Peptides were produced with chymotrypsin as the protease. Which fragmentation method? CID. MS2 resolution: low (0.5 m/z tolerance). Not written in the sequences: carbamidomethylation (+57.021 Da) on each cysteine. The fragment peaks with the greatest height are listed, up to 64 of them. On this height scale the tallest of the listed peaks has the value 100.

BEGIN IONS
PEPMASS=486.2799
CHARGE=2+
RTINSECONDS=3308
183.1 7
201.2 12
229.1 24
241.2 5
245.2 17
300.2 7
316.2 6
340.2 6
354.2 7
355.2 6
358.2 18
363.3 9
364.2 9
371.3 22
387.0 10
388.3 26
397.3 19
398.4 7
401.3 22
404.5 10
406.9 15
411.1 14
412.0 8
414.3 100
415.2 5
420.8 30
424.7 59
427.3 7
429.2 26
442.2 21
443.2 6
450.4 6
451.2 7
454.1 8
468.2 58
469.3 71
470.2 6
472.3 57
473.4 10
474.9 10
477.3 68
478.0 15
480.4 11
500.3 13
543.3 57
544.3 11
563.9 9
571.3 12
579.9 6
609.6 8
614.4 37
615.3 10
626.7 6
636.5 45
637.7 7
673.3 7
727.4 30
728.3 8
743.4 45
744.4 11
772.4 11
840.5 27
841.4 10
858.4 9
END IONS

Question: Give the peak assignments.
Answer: a2 = 201.2, b2 = 229.1, y2 = 245.2, b3-H2O = 340.2, b3 = 358.2, y3 = 401.3, b4-H2O = 411.1, b8²⁺ or y8-H2O²⁺ = 420.8, b4 = 429.2, y4 = 472.3, y4+i = 473.4, precursor-H2O²⁺ = 477.3, b5 = 500.3, y5 = 543.3, y5+i = 544.3, b6 = 571.3, y6 = 614.4, y6+i = 615.3, b7 = 727.4, b7+i = 728.3, y7 = 743.4, y7+i = 744.4, b8 = 840.5, b8+i = 841.4, y8 = 858.4

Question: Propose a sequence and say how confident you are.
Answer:
1. LDEAAARLL (confidence 99%)

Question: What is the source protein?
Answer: 6-phosphogluconolactonase (PGLS, O95336), residues 240 to 248.